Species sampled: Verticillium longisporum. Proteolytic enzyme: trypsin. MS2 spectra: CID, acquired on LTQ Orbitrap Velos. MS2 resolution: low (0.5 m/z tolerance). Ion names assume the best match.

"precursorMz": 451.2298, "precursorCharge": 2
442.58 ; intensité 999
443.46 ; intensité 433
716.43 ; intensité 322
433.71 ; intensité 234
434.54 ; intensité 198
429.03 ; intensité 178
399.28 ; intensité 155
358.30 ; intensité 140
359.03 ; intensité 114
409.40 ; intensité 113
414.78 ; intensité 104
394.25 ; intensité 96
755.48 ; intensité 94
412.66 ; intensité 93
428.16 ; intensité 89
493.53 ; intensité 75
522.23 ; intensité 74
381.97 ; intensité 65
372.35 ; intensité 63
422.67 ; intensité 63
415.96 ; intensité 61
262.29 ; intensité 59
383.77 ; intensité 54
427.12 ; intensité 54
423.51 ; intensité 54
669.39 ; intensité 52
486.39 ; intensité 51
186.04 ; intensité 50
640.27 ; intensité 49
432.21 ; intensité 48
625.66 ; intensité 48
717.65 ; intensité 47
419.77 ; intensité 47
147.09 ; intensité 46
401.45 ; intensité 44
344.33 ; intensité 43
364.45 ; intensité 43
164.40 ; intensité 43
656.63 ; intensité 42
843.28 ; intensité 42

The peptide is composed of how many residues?
8 amino acid residues.

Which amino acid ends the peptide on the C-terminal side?
Lysine [K].

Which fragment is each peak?
147.09 = y1, 262.29 = y2, 409.40 = y3, 716.43 = y6, 359.03 = y6++, 394.25 = y7++, 186.04 = b2, 493.53 = b5, 640.27 = b6, 755.48 = b7, 442.58 = precursor-H2O++

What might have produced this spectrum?
  NAGHLFDK | near certain, 99%